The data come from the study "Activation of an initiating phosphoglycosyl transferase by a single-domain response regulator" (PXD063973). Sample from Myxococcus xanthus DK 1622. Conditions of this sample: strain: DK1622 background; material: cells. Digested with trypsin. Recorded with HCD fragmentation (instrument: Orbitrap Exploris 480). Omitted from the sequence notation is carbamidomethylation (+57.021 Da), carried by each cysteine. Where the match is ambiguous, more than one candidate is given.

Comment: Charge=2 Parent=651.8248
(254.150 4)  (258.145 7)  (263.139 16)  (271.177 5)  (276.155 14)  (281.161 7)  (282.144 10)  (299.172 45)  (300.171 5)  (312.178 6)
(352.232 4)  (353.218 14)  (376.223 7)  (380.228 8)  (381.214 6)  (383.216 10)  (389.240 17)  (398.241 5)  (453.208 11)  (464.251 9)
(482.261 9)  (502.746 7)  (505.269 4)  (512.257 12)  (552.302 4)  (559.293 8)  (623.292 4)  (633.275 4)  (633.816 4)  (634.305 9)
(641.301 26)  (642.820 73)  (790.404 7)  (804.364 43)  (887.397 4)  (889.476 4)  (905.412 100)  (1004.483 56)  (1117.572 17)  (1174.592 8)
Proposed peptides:
* QGLVTYEEAHR | 0.99
Modifications: none
Precursor error: -1.0 ppm
Protein's organism: Myxococcus xanthus
Peak assignments:
(254.150 4)[?]  (258.145 7)[?]  (263.139 16)[?]  (271.177 5)[a3]  (276.155 14)[?]  (281.161 7)[b3-H2O]  (282.144 10)[b3-NH3]  (299.172 45)[b3]  (300.171 5)[?]  (312.178 6)[y2]
(352.232 4)[?]  (353.218 14)[?]  (376.223 7)[?]  (380.228 8)[b4-H2O]  (381.214 6)[b4-NH3]  (383.216 10)[y3]  (389.240 17)[?]  (398.241 5)[b4]  (453.208 11)[y7++]  (464.251 9)[?]
(482.261 9)[b5-NH3]  (502.746 7)[y8++]  (505.269 4)[?]  (512.257 12)[y4]  (552.302 4)[?]  (559.293 8)[y9++]  (623.292 4)[y5-H2O]  (633.275 4)[?]  (633.816 4)[?]  (634.305 9)[?]
(641.301 26)[y5]  (642.820 73)[parent-H2O++]  (790.404 7)[?]  (804.364 43)[y6]  (887.397 4)[y7-H2O]  (889.476 4)[?]  (905.412 100)[y7]  (1004.483 56)[y8]  (1117.572 17)[y9]  (1174.592 8)[y10]